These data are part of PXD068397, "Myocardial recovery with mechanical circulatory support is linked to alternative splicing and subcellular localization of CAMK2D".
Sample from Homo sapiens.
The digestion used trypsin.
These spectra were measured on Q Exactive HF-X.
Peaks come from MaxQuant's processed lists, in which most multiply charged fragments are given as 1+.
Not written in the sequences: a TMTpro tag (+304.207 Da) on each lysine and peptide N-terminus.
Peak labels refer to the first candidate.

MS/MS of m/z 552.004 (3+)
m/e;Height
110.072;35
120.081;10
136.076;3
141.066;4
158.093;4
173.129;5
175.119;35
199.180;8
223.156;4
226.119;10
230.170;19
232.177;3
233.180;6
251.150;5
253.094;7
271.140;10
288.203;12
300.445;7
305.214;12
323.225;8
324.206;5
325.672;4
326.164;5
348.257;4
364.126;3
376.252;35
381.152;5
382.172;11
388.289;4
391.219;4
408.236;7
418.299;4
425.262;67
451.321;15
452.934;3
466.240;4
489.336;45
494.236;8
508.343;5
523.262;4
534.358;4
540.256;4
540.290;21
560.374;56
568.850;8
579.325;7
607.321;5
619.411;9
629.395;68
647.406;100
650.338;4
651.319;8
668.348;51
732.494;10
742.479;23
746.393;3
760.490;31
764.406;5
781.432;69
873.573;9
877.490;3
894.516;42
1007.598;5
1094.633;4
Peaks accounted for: y1 (175.119) | y2 (288.203) | y3 (425.262) | y4 (540.290) | y5 (668.348) | y6 (781.432) | y6^2 (391.219) | y7 (894.516) | y8 (1007.598) | y9 (1094.633) | b1 (376.252) | b2 (489.336) | b3 (560.374) | b4 (647.406) | b5 (760.490) | b6 (873.573) | y1-NH3 (158.093) | y3-NH3 (408.236) | y4-NH3 (523.262) | y5-H2O (650.338) | y5-NH3 (651.319) | y5-H2O^2 (325.672) | y5-NH3^2 (326.164) | y6-NH3 (764.406) | y7-NH3 (877.490) | b4-H2O (629.395) | b5-H2O (742.479) | a1 (348.257) | a4 (619.411) | a5 (732.494) | int(HI-CO) (223.156) | int(HI) (251.150) | int(DH) (253.094) | int(QDH) (381.152) | int(LQDH) (494.236) | immonium H (110.072) | cleaved tag (305.214)
Match: ALASILLQDHIR (prob. 99%)
Elemental formula: C68[13C]7H129N19[15N]2O20; Source protein: Atlastin-3 (ATL3, Q6DD88); Species: Homo sapiens; Neutral mass: 1652.990 Da